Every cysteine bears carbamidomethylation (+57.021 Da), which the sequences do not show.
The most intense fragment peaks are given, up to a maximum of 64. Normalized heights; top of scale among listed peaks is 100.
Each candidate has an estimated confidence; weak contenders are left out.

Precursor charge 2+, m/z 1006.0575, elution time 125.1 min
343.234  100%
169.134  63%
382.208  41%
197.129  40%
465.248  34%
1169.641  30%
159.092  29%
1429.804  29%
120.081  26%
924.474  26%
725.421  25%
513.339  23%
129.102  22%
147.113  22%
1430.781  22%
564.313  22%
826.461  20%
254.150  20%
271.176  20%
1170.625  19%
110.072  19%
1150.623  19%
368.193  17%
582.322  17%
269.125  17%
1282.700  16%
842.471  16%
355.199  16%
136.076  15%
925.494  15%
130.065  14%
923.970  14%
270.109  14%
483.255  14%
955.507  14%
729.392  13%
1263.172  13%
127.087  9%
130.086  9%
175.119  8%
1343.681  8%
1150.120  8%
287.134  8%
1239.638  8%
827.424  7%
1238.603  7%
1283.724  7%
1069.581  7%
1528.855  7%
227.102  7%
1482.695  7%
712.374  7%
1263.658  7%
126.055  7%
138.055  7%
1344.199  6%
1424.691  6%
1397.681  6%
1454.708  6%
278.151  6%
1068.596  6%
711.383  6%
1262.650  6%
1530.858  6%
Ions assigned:
  147.11 y1
  343.23 y3
  513.34 y5
  725.42 y7
  826.46 y8
  955.51 y9
  1068.60 y10
  1169.64 y11
  1429.80 y13
  1528.86 y14
  197.13 b2
  254.15 b3
  382.21 b4
  483.26 b5
  582.32 b6
  729.39 b7
  842.47 b8
  129.10 y1-H2O
  130.09 y1-NH3
  465.25 b5-H2O
  564.31 b6-H2O
  711.38 b7-H2O
  712.37 b7-NH3
  169.13 a2
  269.13 internal GQT-H2O
  270.11 internal PDG
  287.13 internal GQT
  120.08 immonium F
Call: PVGQTVFITIETPDGIPVK
Chance of being right: 99%
Formula: C93H151N21O28
Mass error: -1.6 ppm
Matched intensity: 61%
Neutral mass: 2010.100 Da

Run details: The study's record names Homo sapiens and Mus musculus. Experimental condition: material: exosomes from cell culture supernatant; extract: sequential ultracentrifugation, tryptic digest. Proteins were cut into peptides with trypsin. The spectra were recorded with HCD fragmentation.